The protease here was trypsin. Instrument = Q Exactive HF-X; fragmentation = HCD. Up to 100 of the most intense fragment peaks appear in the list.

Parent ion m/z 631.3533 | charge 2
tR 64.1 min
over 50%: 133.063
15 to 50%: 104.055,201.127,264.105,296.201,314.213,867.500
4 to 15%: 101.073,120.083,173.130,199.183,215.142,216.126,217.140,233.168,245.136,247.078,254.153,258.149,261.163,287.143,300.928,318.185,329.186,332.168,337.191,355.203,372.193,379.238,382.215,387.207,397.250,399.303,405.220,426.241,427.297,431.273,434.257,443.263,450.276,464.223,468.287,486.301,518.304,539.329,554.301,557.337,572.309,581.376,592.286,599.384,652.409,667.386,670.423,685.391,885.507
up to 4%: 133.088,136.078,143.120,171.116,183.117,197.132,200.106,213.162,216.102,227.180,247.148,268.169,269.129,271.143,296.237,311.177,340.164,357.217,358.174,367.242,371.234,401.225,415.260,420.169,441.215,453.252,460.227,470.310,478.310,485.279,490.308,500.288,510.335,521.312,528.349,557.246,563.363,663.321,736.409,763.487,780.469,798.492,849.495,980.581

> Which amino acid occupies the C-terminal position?
Asparagine [N].

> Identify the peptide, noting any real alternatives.
LSIITAAQSLMN, 0.99

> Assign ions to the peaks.
- 101.073: immonium Q
- 104.055: immonium M
- 133.063: y1
- 173.130: a2
- 183.117: b2-H2O
- 197.132: internal-IT-H2O
- 199.183: internal-II-CO
- 200.106: internal-AQ
- 201.127: b2
- 215.142: internal-IT
- 216.102: internal-QS
- 217.140: internal-LM-CO
- 227.180: internal-II
- 245.136: internal-LM
- 247.078: y2-NH3
- 264.105: y2
- 271.143: internal-AAQ
- 296.201: b3-H2O
- 311.177: internal-QSL-H2O
- 314.213: b3
- 329.186: internal-QSL
- 332.168: internal-SLM
- 357.217: internal-ITAA
- 358.174: internal-AAQS
- 372.193: internal-TAAQ
- 399.303: a4
- 415.260: internal-SIIT
- 427.297: b4
- 460.227: internal-QSLM
- 464.223: y4
- 510.335: b5-H2O
- 528.349: b5
- 581.376: b6-H2O
- 592.286: y5
- 599.384: b6
- 652.409: b7-H2O
- 663.321: y6
- 670.423: b7
- 780.469: b8-H2O
- 867.500: b9-H2O

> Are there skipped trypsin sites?
No site was missed.

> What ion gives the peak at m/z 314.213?
The peak at m/z 314.213 belongs to b3, i.e. the first 3 residues (LSI), charge 1+.

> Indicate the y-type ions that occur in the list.
y1, y2, y4, y5 and y6.

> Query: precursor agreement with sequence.
Using the theoretical m/z of 631.3447, one obtains an error of +13.7 ppm.